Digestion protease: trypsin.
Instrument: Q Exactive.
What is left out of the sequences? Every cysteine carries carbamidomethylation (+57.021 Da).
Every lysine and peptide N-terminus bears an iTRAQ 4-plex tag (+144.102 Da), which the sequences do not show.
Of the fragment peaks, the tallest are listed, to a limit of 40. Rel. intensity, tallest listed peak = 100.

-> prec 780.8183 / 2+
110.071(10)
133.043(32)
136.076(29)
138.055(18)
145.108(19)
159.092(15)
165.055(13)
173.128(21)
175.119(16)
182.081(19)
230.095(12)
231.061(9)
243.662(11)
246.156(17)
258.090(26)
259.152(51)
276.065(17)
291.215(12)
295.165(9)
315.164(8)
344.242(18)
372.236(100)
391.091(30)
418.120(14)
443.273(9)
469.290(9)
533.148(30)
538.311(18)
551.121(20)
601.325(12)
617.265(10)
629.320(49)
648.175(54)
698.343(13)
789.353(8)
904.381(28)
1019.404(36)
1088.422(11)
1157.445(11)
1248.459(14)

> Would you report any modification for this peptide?
Negative.

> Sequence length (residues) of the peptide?
11 residues.

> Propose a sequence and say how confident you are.
#1 NLPCCDDCSIY (99%)

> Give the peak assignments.
133.043 immonium C(cam), 136.076 immonium Y, 145.108 intact tag, 182.081 y1, 230.095 internal-PC-28, 231.061 internal-DD, 258.090 internal-PC, 259.152 b1, 276.065 internal-CD, 295.165 y2, 344.242 a2, 372.236 b2, 391.091 internal-CDD, 418.120 internal-PCC, 469.290 b3, 533.148 internal-PCCD, 551.121 internal-CCDD, 601.325 a4, 629.320 b4, 648.175 internal-PCCDD, 789.353 b5, 904.381 b6, 1019.404 b7, 1248.459 b9-18

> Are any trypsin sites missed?
Zero missed sites.

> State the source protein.
Protein FAM24A (Fam24a, Q8CF27), residues 71 to 81.

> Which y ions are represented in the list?
y1 and y2.